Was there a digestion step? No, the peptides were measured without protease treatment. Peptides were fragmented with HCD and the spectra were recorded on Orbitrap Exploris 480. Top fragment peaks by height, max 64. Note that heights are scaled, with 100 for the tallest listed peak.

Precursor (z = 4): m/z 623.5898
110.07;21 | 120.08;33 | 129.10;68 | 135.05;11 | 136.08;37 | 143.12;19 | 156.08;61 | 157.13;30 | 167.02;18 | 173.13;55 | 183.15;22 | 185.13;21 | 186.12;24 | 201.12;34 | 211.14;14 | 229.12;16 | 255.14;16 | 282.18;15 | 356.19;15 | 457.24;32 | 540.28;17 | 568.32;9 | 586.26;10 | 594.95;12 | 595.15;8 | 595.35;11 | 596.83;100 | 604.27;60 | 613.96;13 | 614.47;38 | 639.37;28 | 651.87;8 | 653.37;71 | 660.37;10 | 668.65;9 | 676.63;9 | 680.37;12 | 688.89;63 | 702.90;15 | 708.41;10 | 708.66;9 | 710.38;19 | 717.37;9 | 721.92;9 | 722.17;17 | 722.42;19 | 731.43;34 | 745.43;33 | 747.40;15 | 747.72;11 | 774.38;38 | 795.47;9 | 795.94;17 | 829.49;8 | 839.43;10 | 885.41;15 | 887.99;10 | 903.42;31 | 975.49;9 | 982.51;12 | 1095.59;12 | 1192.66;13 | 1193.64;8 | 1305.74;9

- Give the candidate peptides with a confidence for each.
  LAPLAKVIHDNFGIVEGLM[Oxidation]TTVH 0.99

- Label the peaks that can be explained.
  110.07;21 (Imm-H) | 120.08;33 (Imm-F) | 129.10;68 (unassigned) | 135.05;11 (unassigned) | 136.08;37 (unassigned) | 143.12;19 (unassigned) | 156.08;61 (y1+) | 157.13;30 (a2+) | 167.02;18 (unassigned) | 173.13;55 (unassigned) | 183.15;22 (unassigned) | 185.13;21 (b2+) | 186.12;24 (unassigned) | 201.12;34 (unassigned) | 211.14;14 (unassigned) | 229.12;16 (unassigned) | 255.14;16 (y2+) | 282.18;15 (b3+) | 356.19;15 (y3+) | 457.24;32 (y4+) | 540.28;17 (y5-CH4SO+) | 568.32;9 (unassigned) | 586.26;10 (y5-H2O+) | 594.95;12 (unassigned) | 595.15;8 (unassigned) | 595.35;11 (unassigned) | 596.83;100 (unassigned) | 604.27;60 (y5+) | 613.96;13 (unassigned) | 614.47;38 (unassigned) | 639.37;28 (unassigned) | 651.87;8 (b12-NH3++) | 653.37;71 (unassigned) | 660.37;10 (b12++) | 668.65;9 (unassigned) | 676.63;9 (unassigned) | 680.37;12 (b13-NH3++) | 688.89;63 (b13++) | 702.90;15 (unassigned) | 708.41;10 (unassigned) | 708.66;9 (unassigned) | 710.38;19 (y7-CH4SO+) | 717.37;9 (unassigned) | 721.92;9 (unassigned) | 722.17;17 (unassigned) | 722.42;19 (unassigned) | 731.43;34 (unassigned) | 745.43;33 (b14++) | 747.40;15 (unassigned) | 747.72;11 (unassigned) | 774.38;38 (y7+) | 795.47;9 (unassigned) | 795.94;17 (unassigned) | 829.49;8 (unassigned) | 839.43;10 (y8-CH4SO+) | 885.41;15 (y8-H2O+) | 887.99;10 (b17++) | 903.42;31 (y8+) | 975.49;9 (unassigned) | 982.51;12 (unassigned) | 1095.59;12 (unassigned) | 1192.66;13 (unassigned) | 1193.64;8 (unassigned) | 1305.74;9 (unassigned)

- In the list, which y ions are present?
  y1, y2, y3, y4, y5, y7 and y8.

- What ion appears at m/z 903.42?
  At m/z 903.42 the ion is y8+, which denotes the last 8 residues (EGLMTTVH), charge 1+.